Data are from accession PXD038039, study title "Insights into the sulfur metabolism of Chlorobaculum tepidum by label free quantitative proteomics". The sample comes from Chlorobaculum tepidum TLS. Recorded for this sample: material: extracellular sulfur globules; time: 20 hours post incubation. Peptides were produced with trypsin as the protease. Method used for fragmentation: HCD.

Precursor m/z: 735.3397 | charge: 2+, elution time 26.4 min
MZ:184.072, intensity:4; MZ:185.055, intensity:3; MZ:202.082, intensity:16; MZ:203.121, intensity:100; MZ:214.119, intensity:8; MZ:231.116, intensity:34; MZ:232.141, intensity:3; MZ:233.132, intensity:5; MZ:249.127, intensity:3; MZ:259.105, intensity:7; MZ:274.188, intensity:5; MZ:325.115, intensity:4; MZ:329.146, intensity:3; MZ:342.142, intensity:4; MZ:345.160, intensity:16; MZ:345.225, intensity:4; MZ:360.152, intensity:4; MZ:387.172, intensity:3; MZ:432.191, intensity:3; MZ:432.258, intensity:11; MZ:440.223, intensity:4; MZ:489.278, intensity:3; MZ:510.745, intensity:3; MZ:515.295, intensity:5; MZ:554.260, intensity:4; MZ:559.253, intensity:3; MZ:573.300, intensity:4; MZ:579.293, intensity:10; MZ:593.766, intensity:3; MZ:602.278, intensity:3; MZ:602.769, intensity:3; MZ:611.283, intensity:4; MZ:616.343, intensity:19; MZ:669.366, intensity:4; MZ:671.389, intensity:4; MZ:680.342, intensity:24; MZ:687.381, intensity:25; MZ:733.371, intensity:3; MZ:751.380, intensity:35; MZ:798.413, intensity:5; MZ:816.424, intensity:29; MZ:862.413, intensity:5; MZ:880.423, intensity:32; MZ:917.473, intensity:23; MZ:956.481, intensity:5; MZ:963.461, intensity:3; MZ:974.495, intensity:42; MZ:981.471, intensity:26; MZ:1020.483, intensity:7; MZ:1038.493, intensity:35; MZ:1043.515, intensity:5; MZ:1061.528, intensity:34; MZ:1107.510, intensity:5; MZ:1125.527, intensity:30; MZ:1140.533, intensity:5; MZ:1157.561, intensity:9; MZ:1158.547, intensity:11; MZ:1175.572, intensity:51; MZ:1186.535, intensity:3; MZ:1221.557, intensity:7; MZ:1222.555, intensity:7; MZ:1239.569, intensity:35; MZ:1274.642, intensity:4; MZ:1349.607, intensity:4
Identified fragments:
y2 274.188
y3 345.225
y4 432.258
y5 579.293
y6 680.342
y7 751.380
y8 880.423
y9 981.471
y10 1038.493
y11 1125.527
y12 1239.569
b2 231.116
b3 345.160
b4 432.191
y5-CH4SO 515.295
y6-CH4SO 616.343
y7-CH4SO 687.381
y7-H2O 733.371
y8-CH4SO 816.424
y8-H2O 862.413
y9-CH4SO 917.473
y9-H2O 963.461
y10-CH4SO 974.495
y10-H2O 1020.483
y10-H2O^2 510.745
y11-CH4SO 1061.528
y11-H2O 1107.510
y11-H2O^2 554.260
y12-CH4SO 1175.572
y12-H2O 1221.557
y12-H2O^2 611.283
y13-CH4SO 1274.642
a2 203.121
int(NS-H2O) 184.072
int(NS) 202.082
int(VN) 214.119
int(NSG) 259.105
int(NSGT) 360.152
y12-H2O iso1 1222.555
Peptide matches: {"MVNSGTEATM[Oxidation]SAVR": 0.99}
Modifications: oxidation on M10; Formula: C57H100N18O23S2; Calculated mass: 1468.6650 Da; Mass error: -0.1 ppm; Matched intensity: 87%; Cleavages seen: 11 of 13; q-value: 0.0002; Taxon: Chlorobaculum tepidum; Observed mass: 1468.665 Da; Order not fixed by the main ion series: M1-V2, V13-R14